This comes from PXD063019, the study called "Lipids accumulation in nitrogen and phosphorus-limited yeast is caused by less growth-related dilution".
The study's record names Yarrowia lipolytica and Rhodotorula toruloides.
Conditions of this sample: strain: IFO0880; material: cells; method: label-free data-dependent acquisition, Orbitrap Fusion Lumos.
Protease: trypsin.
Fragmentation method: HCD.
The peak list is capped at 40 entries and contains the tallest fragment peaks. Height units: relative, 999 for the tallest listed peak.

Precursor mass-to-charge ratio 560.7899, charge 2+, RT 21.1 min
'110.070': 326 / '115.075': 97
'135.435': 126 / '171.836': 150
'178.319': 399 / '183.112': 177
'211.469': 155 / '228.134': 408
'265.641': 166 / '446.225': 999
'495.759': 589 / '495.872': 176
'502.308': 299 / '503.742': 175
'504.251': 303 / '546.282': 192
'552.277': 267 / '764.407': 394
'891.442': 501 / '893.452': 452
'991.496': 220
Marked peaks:
228.13,b(2)
502.31,y(4)
504.25,b(4)
552.28,p-NH3 2+
764.41,y(6)
893.45,y(7)
Likeliest peptide: LNEFDAQRK (prob. 0.99)
Mods: none
Formula: C48H77N15O16
Calculated monoisotopic mass: 1119.5673 Da
Error: -1.8 ppm
Explained intensity: 32%
Stretches of unproven order: L1-N2, A6-K9